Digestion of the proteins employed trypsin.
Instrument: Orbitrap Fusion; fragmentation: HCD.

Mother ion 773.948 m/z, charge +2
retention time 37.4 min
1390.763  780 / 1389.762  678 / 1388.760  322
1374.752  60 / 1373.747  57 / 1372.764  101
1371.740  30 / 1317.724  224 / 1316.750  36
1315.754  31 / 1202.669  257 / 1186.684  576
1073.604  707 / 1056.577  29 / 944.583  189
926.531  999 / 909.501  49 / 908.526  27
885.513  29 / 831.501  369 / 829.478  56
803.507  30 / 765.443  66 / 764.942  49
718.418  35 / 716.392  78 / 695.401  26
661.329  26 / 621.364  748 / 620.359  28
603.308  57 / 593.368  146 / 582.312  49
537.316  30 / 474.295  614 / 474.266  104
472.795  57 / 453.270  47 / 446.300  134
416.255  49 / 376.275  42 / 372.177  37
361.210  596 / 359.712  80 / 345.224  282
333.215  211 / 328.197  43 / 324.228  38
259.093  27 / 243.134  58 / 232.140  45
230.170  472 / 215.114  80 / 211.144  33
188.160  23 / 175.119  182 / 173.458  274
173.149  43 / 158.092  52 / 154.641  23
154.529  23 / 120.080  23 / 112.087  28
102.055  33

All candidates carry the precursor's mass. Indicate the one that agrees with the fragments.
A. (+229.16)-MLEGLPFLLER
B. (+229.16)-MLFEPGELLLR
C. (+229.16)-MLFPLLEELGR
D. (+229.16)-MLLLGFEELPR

Candidate C. The b and y ion matches total 6 for A, 8 for B, 19 for C and 6 for D.

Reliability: 99%
Fragment ions:
- 175.119: y1
- 232.140: y2
- 345.224: y3
- 474.266: y4
- 603.308: y5
- 716.392: y6
- 829.478: y7
- 926.531: y8
- 1073.604: y9
- 1186.684: y10
- 361.210: b1
- 474.295: b2
- 621.364: b3
- 718.418: b4
- 831.501: b5
- 944.583: b6
- 1202.669: b8
- 1315.754: b9
- 1372.764: b10
- 158.092: y1-NH3
- 215.114: y2-NH3
- 328.197: y3-NH3
- 908.526: y8-H2O
- 909.501: y8-NH3
- 1056.577: y9-NH3
- 333.215: a1
- 446.300: a2
- 593.368: a3
- 803.507: a5
- 764.942: precursor-H2O^2+
- 211.144: PL internal
- 243.134: LE internal
- 259.093: EE internal
- 324.228: PLL internal
- 372.177: LEE internal
- 453.270: PLLE internal
- 582.312: PLLEE internal
- 695.401: PLLEEL internal
- 102.055: Imm-E
- 112.087: Imm-R-NH3
- 120.080: Imm-F
- 230.170: whole tag
- 765.443: precursor-H2O^2+ isotope
- 1316.750: b9 isotope